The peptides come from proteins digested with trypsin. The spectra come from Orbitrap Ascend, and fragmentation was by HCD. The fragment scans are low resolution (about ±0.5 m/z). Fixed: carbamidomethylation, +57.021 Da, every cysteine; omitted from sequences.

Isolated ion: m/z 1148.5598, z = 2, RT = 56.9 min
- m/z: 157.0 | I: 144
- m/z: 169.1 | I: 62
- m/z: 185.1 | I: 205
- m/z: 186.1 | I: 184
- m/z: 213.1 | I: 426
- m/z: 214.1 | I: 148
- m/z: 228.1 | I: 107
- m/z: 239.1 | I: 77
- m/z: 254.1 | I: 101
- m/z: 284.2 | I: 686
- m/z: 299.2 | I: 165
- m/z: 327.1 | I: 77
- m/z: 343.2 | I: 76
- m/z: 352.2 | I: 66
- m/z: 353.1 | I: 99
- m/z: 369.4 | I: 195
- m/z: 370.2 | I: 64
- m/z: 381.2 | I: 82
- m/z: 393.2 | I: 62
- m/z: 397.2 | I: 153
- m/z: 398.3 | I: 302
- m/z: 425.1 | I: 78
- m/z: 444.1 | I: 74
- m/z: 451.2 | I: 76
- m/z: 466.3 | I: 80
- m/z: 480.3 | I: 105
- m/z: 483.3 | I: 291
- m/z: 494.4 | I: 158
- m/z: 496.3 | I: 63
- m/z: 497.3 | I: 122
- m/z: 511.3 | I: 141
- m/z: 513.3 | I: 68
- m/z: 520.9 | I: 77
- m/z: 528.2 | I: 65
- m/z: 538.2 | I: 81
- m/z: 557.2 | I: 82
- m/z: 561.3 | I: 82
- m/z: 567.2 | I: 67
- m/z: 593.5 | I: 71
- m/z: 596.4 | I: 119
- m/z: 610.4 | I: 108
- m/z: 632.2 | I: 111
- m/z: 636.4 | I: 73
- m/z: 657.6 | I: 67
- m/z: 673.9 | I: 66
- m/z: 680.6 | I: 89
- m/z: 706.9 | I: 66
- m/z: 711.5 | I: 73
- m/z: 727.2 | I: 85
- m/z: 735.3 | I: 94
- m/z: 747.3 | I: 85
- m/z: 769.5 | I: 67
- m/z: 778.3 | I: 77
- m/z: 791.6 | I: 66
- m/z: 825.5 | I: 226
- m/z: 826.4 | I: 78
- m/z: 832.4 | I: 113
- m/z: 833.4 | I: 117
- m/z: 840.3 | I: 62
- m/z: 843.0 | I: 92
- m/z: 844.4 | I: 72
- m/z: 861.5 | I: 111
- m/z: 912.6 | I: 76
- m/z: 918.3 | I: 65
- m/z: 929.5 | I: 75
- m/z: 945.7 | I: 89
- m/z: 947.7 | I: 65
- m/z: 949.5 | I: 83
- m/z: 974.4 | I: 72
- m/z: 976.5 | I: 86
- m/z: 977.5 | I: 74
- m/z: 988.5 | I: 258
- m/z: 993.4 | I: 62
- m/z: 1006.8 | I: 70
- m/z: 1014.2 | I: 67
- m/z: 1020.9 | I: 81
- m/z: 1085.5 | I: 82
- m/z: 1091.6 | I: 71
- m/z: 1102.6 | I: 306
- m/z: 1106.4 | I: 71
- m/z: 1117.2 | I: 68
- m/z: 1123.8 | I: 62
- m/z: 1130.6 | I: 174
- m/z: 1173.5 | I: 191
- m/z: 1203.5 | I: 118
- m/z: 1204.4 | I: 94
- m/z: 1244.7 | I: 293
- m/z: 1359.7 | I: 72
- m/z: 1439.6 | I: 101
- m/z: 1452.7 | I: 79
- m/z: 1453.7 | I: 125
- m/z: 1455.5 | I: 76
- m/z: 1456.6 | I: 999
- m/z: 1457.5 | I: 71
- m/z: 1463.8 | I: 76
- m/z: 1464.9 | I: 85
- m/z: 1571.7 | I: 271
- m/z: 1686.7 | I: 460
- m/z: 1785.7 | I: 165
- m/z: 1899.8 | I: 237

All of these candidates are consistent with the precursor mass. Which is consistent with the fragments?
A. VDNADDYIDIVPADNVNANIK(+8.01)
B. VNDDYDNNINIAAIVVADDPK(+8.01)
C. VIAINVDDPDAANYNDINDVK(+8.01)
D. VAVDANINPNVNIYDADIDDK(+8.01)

VIAINVDDPDAANYNDINDVK(+8.01) (C). b and y ion matches: 1 for A, 4 for B, 25 for C and 1 for D.

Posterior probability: 99%
Peak identities: 185.1 [a2+], 213.1 [b2+], 254.1 [y2+], 284.2 [b3+], 352.2 [y3-NH3+], 369.4 [a4+ or y3+], 397.2 [b4+], 466.3 [y4-NH3+], 483.3 [y4+], 494.4 [b5-NH3+], 511.3 [b5+], 593.5 [b6-NH3+], 596.4 [y5+], 610.4 [b6+], 680.6 [y12++], 711.5 [y6+], 825.5 [y7+], 826.4 [y7+ isotope], 988.5 [y8+], 1085.5 [y9-NH3+], 1102.6 [y9+], 1173.5 [y10+], 1244.7 [y11+], 1359.7 [y12+], 1439.6 [y13-NH3+], 1453.7 [b14-H2O+], 1456.6 [y13+], 1457.5 [y13+ isotope], 1571.7 [y14+], 1686.7 [y15+], 1785.7 [y16+], 1899.8 [y17+]